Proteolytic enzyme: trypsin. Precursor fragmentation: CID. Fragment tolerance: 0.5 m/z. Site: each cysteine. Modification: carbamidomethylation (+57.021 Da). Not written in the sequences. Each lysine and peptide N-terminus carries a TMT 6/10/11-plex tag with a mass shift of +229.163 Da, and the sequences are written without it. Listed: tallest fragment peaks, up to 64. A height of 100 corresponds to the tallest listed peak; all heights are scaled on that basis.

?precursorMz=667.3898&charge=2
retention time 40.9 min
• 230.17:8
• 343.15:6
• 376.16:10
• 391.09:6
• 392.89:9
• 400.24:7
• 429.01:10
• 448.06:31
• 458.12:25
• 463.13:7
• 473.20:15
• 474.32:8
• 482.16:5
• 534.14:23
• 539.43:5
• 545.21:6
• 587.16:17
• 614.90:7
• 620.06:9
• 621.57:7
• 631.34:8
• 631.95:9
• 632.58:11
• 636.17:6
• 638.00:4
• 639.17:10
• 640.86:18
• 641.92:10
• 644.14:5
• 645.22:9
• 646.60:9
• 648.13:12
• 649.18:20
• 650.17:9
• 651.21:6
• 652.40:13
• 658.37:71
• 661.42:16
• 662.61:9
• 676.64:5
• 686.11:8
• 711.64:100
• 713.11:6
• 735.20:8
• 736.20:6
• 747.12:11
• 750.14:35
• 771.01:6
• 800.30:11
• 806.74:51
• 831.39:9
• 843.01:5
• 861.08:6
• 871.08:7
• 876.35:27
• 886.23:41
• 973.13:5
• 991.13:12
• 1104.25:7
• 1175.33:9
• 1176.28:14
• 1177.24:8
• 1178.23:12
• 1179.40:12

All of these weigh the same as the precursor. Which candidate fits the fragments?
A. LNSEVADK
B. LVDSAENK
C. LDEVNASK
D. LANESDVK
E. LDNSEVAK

Option: C; peptide: LDEVNASK. b and y ions matched to peaks: 5 for A, 4 for B, 13 for C, 4 for D and 5 for E.

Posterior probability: 99%
Peak assignments:
376.16  y1
463.13  y2
534.14  y3
648.13  y4
876.35  y6
343.15  b1
458.12  b2
587.16  b3
686.11  b4
800.30  b5
658.37  p-H2O 2+